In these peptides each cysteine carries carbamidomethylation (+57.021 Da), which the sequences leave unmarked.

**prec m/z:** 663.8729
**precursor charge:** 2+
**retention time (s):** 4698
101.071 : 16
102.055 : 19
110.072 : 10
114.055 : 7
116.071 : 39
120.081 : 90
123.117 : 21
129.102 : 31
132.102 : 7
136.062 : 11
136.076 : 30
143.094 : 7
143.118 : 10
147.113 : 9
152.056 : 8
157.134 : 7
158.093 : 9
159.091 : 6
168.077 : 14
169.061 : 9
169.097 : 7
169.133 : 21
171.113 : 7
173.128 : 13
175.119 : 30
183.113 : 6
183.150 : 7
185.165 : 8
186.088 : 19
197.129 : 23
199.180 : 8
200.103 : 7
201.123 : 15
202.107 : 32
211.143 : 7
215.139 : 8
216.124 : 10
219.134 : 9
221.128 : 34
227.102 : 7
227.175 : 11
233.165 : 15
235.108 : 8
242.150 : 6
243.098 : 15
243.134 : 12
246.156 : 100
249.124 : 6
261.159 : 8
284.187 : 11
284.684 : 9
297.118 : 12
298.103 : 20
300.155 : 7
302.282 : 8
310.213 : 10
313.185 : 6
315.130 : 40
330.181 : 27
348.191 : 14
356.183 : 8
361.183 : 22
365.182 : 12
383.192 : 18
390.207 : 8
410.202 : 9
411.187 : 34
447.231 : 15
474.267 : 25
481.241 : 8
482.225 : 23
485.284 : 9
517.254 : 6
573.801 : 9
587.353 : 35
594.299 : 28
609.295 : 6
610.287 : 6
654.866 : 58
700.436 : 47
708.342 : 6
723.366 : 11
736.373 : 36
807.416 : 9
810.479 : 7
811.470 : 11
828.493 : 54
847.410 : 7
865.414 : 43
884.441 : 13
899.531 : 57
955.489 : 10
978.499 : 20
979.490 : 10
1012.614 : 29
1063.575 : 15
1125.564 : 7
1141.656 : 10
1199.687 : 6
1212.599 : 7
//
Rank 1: QGELAQLLLDAR - 99%
Modified residues: none
Mass error: +0.7 ppm
Bonds covered: 10 of 11
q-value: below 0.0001
Source protein: SPX domain-containing protein (Esi_0070_0005, D8LS38)
Taxon: Ectocarpus siliculosus
Order taken from the database: Q1-G2
Identified fragments:
mz,ion
101.07,a1+
102.06,immonium E
158.09,a2+
168.08,b2-H2O+
169.06,b2-NH3+
175.12,y1+
186.09,b2+
199.18,LL-CO internal
200.10,AQ internal
215.14,EL-CO internal
227.18,LL internal
242.15,QL internal
243.13,EL internal
246.16,y2+
297.12,b3-H2O+
298.10,b3-NH3+
300.16,GEL internal
313.19,LAQ internal
315.13,b3+
361.18,y3+
410.20,b4-H2O+
411.19,b4-NH3+
474.27,y4+
481.24,b5-H2O+
482.23,b5-NH3+
587.35,y5+
609.30,b6-H2O+
610.29,b6-NH3+
654.87,prec-H2O++
700.44,y6+
723.37,b7-NH3+
810.48,y7-H2O+
811.47,y7-NH3+
828.49,y7+
899.53,y8+
1012.61,y9+
1063.58,b10-H2O+
1141.66,y10+
Likely co-fragmented peptide: LSFLEAAFGTNR (2+), giving b2+ 201.12, b3+ 348.19, y3+ 390.21, y4+ 447.23, y5+ 594.30, y7+ 736.37, y8+ 865.41, y9+ 978.50, y10+ 1125.56, y11+ 1212.60

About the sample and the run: Material from Ectocarpus siliculosus was analysed. Experimental condition: strain: Ec32; material: histones from isolated nuclei; extract: acid-extracted histones, SDS-PAGE gel band, protease digest. Protease used: trypsin. The fragmentation method was HCD, and the measurements were made on Q Exactive HF-X.